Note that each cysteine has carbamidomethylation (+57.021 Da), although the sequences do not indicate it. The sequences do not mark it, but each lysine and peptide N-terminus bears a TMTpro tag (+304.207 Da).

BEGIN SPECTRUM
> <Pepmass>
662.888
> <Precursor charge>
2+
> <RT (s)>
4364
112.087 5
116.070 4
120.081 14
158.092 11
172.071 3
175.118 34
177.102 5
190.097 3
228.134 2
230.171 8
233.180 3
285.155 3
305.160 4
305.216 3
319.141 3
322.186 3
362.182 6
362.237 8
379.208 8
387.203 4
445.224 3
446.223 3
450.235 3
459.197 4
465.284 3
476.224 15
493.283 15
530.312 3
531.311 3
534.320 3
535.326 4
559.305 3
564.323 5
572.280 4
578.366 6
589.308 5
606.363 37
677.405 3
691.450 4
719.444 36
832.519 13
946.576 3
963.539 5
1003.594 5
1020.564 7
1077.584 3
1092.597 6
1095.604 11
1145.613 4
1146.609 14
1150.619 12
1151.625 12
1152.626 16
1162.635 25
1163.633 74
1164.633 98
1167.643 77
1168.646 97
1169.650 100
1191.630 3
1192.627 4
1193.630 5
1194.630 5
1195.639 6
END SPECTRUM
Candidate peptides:
1. GMLILNGFR (prob. 0.99)
Modifications: only the fixed ones
Calculated mass: 1323.7658 Da
Matched intensity: 28%
Peaks accounted for:
112.087,Imm-R-NH3
120.081,Imm-F
158.092,y1-NH3
175.118,y1
285.155,int LNG
305.160,y2-NH3
305.216,intact tag
319.141,int NGF
322.186,y2
362.182,y3-NH3
362.237,b1
379.208,y3
465.284,a2
476.224,y4-NH3
493.283,b2
578.366,a3
589.308,y5-NH3
606.363,b3
691.450,a4
719.444,b4
832.519,b5
946.576,b6
963.539,y8
1003.594,b7

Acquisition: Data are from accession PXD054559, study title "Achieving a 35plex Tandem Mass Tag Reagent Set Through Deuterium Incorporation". The origin of the sample is Homo sapiens. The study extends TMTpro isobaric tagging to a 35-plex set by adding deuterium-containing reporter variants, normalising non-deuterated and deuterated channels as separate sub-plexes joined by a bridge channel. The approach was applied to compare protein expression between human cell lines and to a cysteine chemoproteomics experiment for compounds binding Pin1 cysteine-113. Conditions of this sample: material: cells. Proteins were digested with trypsin. MS2 fragmentation method: HCD.